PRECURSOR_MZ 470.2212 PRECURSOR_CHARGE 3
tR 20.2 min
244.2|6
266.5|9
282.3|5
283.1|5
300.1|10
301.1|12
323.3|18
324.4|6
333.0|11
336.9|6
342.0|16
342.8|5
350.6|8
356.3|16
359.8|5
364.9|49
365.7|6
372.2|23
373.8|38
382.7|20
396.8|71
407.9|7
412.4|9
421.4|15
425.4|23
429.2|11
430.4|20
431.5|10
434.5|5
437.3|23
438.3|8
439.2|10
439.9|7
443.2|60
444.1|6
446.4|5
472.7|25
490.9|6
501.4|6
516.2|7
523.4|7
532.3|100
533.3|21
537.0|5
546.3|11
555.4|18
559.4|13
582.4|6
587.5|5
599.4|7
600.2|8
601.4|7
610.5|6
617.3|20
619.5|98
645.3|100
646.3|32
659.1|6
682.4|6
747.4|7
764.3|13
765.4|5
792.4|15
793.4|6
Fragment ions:
244.2 → y2
301.1 → y3
372.2 → y4
532.3 → y5
645.3 → y6
323.3 → y6²⁺
792.4 → y7
396.8 → y7²⁺
555.4 → y10²⁺
619.5 → y11²⁺
429.2 → b4
516.2 → b5
617.3 → b6
764.3 → b7
382.7 → b7²⁺
439.2 → b8²⁺
373.8 → b7-H2O²⁺
430.4 → b8-H2O²⁺
300.1 → b3 or b6-H2O²⁺
533.3 → y5 13C
646.3 → y6 13C
765.4 → b7 13C
793.4 → y7 13C
Best candidate: GNKESTM(+15.99)IC(+57.02)AGPK
P(correct): 99%
Other candidates: -
Calculated mass: 1407.6486 Da | Bond coverage: 10 of 12 | Observed mass: 1407.642 Da

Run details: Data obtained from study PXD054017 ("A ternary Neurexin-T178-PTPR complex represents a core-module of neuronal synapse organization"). Species in the dataset: Mus musculus and Rattus norvegicus. Recorded for this sample: material: brain membrane fraction; treatment: affinity purification with anti-NRX1-3; method: Orbitrap Elite, CID top10. Proteolytic enzyme: trypsin. Acquired with CID fragmentation. MS2 resolution: low (0.5 m/z tolerance).